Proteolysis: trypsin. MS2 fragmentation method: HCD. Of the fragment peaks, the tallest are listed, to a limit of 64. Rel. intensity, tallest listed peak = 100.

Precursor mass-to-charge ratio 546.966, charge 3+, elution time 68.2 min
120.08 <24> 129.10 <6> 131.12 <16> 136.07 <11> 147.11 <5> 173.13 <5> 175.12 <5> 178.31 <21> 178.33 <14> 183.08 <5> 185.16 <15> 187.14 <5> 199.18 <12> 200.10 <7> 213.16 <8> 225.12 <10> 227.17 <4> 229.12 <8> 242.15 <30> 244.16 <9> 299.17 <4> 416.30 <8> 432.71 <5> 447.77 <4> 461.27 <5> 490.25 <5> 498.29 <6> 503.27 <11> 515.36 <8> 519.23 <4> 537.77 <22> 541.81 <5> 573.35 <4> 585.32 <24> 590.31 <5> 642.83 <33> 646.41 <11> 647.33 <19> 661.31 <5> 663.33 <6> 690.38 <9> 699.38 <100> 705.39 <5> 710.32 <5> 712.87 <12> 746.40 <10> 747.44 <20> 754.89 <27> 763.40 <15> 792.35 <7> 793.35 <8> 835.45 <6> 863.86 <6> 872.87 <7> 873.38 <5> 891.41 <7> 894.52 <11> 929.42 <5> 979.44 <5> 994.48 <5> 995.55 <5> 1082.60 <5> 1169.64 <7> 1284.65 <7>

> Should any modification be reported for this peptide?
No modifications to list.

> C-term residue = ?
Lysine, symbol K.

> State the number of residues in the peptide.
Its length is 14 residues.

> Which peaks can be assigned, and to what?
- y1 +K, 147.11
- y3 +IR, 416.30
- y4 +V, 515.36
- y5 +M, 646.41
- y6 +T, 747.44
- y7 +F, 894.52
- y7^2, 447.77
- y8^2 +T, 498.29
- y9 +S, 1082.60
- y10 +S, 1169.64
- y10^2, 585.32
- y11 +D, 1284.65
- y11^2, 642.83
- y12^2 +I, 699.38
- y13^2 +Q, 763.40
- b2 +LQ, 242.15
- y1-H2O, 129.10
- y12-H2O^2, 690.38
- y13-NH3^2, 754.89
- b2-NH3, 225.12
- int. VI-CO, 185.16
- int. VI, 213.16
- int. ID, 229.12
- immonium F, 120.08

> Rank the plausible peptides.
LQIDSSTFTMVIRK (99%)

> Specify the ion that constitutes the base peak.
The ion y12^2 gives the peak at m/z 699.38; it corresponds to the last 12 residues (IDSSTFTMVIRK), charge 2+.

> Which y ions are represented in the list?
y1, y3, y4, y5, y6, y7, y8, y9, y10, y11, y12 and y13.